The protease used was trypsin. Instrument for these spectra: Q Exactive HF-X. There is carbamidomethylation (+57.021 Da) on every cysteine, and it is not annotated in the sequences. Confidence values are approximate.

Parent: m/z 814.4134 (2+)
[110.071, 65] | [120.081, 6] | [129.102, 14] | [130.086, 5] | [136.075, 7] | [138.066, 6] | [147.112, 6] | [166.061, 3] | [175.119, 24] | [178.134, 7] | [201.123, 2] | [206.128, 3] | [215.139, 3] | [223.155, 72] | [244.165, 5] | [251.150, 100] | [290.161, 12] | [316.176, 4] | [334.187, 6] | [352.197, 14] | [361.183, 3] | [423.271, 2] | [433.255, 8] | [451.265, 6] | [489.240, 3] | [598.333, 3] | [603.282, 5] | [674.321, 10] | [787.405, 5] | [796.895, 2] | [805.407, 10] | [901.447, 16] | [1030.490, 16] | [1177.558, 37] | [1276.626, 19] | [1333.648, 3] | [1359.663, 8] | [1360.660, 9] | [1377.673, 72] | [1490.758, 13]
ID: HLTVFENLANQADR
Probability correct: 99%
Theoretical neutral mass: 1626.8114 Da; Error: +0.5 ppm; Share of listed intensity explained: 87%; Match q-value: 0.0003; Precursor neutral mass: 1626.812 Da
What each peak is: 110.07 is immonium H, 120.08 is immonium F, 175.12 is y1, 201.12 is internal TV, 215.14 is internal LT, 223.16 is a2, 251.15 is b2, 334.19 is b3-H2O, 352.20 is b3, 361.18 is y3, 423.27 is a4, 433.26 is b4-H2O, 451.27 is b4, 489.24 is y4, 598.33 is b5, 603.28 is y5, 674.32 is y6, 787.41 is y7, 805.41 is p-H2O 2+, 901.45 is y8, 1030.49 is y9, 1177.56 is y10, 1276.63 is y11, 1359.66 is y12-H2O, 1360.66 is y12-H2O isotope, 1377.67 is y12, 1490.76 is y13